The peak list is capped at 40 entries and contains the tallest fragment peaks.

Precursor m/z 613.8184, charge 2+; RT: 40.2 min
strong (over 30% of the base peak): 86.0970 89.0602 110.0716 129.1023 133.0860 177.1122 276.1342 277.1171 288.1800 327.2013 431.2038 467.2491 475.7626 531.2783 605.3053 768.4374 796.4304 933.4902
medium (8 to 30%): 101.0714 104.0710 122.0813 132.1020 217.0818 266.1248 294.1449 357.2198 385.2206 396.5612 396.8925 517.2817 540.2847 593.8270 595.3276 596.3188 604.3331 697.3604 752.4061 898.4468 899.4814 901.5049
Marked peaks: {"101.0714": "immonium Q", "110.0716": "immonium H", "266.1248": "internal-HQ", "276.1342": "y2-H2O", "277.1171": "y2-NH3", "294.1449": "y2", "385.2206": "b3", "431.2038": "y3", "467.2491": "b8 2+", "531.2783": "b9 2+", "596.3188": "b5", "605.3053": "precursor-NH3 2+", "697.3604": "b6", "768.4374": "a7", "796.4304": "b7", "933.4902": "b8"}
Candidate: REVPNTVHQF
Est. probability: 0.99
Molecular formula: C54H83N17O16
Theoretical neutral mass: 1225.6204 Da
Matched intensity: 50%
Backbone bonds with an ion: 6 of 9
From protein: NADH dehydrogenase [ubiquinone] 1 alpha subcomplex subunit 6 (NDUFA6, P56556)
Position in protein: 41-50
Taxon: Homo sapiens
Observed mass: 1225.622 Da
Order not fixed by the main ion series: R1-V3, P4-N5

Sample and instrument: The sample originates from Homo sapiens. Recorded for this sample: strain: HMy2.C1R transfected with HLA-B*40:02; material: B lymphoblastoid cells; extract: HLA class I-bound peptides (W6/32 immunoaffinity, acid elution). Was there a digestion step? No, the peptides were measured without protease treatment. Spectra were acquired by HCD fragmentation; the instrument was Q Exactive.